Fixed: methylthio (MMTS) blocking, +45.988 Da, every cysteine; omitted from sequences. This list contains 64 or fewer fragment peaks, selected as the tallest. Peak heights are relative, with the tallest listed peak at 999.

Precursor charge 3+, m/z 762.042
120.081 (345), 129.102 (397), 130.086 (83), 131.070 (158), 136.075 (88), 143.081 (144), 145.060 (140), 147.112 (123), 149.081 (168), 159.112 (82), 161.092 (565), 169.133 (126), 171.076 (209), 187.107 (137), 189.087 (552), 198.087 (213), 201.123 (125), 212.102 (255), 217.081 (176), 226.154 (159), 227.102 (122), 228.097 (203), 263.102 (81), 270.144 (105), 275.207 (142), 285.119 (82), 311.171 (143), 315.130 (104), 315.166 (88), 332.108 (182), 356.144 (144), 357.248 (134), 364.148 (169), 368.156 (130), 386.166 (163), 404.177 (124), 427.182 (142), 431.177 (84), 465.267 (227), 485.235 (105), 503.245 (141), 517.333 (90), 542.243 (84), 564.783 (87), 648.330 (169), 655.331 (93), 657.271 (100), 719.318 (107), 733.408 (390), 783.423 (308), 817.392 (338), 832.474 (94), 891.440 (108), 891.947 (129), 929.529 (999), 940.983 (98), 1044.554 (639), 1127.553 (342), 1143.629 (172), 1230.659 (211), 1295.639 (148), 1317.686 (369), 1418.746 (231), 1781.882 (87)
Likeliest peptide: TSGSAVTDFTSSVDPVSEELKK
Conf.: 99%
Other contenders: none close
Modified residues: none | Intensity explained: 67% | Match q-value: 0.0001
Annotation: Imm-F 120.081; y(1)-H2O 129.102; y(1)-NH3 130.086; internal SG 145.060; y(1) 147.112; internal SV-CO 159.112; a(2) 161.092; b(2)-H2O 171.076; internal SV 187.107; b(2) 189.087; internal VT 201.123; internal TD 217.081; b(3)-H2O 228.097; internal DF 263.102; y(2) 275.207; b(4)-H2O 315.130; internal GSAV 315.166; internal TDF 364.148; b(5)-H2O 386.166; b(5) 404.177; y(8)^2 465.267; b(6)-H2O 485.235; b(6) 503.245; y(4) 517.333; internal PVSEE 542.243; internal PVSEEL 655.331; b(8) 719.318; y(6) 733.408; y(7) 832.474; y(16)^2 891.440; y(16)^2 isotope 891.947; y(8) 929.529; y(17)^2 940.983; y(9) 1044.554; y(10) 1143.629; y(11) 1230.659; y(12) 1317.686; y(13) 1418.746; y(16) 1781.882

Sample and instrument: Organism: Marchantia polymorpha. Digestion of the proteins employed trypsin. Spectra from Orbitrap Exploris 480, fragmentation method HCD.